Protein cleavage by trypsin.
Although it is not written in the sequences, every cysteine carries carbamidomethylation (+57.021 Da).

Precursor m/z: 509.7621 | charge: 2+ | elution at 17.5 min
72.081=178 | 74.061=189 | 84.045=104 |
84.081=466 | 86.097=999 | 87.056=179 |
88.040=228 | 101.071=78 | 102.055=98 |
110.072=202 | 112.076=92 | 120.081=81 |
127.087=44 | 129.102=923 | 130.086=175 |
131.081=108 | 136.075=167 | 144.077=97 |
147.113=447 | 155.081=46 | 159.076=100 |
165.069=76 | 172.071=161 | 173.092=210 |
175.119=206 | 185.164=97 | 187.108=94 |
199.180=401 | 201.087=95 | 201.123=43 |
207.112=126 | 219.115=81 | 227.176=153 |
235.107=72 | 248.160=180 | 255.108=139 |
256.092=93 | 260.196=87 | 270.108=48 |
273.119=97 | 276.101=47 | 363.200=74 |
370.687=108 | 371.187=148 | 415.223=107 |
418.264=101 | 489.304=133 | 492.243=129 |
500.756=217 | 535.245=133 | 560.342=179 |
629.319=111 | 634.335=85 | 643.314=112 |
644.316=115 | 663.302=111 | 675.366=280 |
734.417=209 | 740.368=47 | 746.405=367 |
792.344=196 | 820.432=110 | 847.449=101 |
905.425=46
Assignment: SQGAEGALTGK - 0.55; SGQAEGALTGK - 0.15
Two adjacent residues could be the other way round.
Fragment assignments (first sequence): 86.097 L/I immonium; 129.102 y1-18; 84.081 K-17 immonium; 147.113 y1; 746.405 y8; 675.366 y7; 500.756 prec-18(2+); 74.061 T immonium; 130.086 y1-17; 255.108 b3-18; 489.304 y5; 84.045 E-18 immonium; 418.264 y4; 102.055 E immonium; 273.119 b3; 187.108 y2-17; 256.092 b3-17; 101.071 Q immonium